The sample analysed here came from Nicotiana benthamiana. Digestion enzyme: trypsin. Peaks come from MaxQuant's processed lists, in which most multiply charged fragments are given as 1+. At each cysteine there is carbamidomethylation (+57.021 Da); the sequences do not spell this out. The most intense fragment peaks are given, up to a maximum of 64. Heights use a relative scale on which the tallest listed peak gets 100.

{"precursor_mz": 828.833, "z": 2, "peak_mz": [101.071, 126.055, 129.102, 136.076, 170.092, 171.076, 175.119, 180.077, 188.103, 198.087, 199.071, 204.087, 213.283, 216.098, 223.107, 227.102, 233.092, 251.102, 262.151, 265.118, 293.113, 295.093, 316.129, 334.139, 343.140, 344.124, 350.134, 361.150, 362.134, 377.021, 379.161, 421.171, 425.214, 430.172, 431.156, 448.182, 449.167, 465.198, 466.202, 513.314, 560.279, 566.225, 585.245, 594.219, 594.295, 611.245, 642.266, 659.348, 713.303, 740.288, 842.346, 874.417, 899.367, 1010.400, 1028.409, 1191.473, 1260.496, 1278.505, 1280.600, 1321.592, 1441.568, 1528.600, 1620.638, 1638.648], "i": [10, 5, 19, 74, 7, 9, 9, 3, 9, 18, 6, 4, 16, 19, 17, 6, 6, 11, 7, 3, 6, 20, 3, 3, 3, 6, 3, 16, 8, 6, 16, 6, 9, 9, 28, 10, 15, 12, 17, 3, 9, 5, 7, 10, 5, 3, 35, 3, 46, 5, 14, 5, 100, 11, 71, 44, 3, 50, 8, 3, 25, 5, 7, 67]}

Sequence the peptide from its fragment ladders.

Precursor neutral mass is 1655.651 Da (m/z 828.833, charge state 2+).

y series, C-terminal end first, starting from the mass of water plus a proton (19.018):
y1 175.119: +156.101 = R
y2 262.151: +87.032 = S
y3 425.214: +163.063 = Y
y4 585.245: +160.031 = C(+57.02)
y5 642.266: +57.021 = G
y6 713.303: +71.037 = A
y7 842.346: +129.043 = E
y8 899.367: +57.021 = G
y9 1028.409: +129.042 = E
y10 1191.473: +163.064 = Y
y11 1278.505: +87.032 = S
y12 1441.568: +163.063 = Y
y13 1528.600: +87.032 = S
Going from the last y ion to the whole peptide (MH+): 128.06 = Q

b-ion series, N-terminus onward, starting at 1.007 (a proton):
b2 216.098: +215.091 = a gap, perhaps N + T, or Q + S
b3 379.161: +163.063 = Y

Matched to QSYSYEGEAGCYSR, 1655.652 Da calc.

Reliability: very high
Ion assignments: {"101.071": "a1+", "136.076": "imm Y", "175.119": "y1+", "188.103": "a2+", "198.087": "b2-H2O+", "199.071": "b2-NH3+", "216.098": "b2+", "223.107": "int. SY-CO", "233.092": "int. SY-H2O", "251.102": "int. SY", "262.151": "y2+", "265.118": "int. YE-CO", "293.113": "int. YE", "350.134": "int. YEG", "361.150": "b3-H2O+", "362.134": "b3-NH3+", "379.161": "b3+", "425.214": "y3+", "448.182": "b4-H2O+", "449.167": "b4-NH3+", "585.245": "y4+", "611.245": "b5-H2O+", "642.266": "y5+", "713.303": "y6+", "740.288": "b6-H2O+", "842.346": "y7+", "899.367": "y8+", "1010.400": "y9-H2O+", "1028.409": "y9+", "1191.473": "y10+", "1260.496": "y11-H2O+", "1278.505": "y11+", "1441.568": "y12+", "1528.600": "y13+"}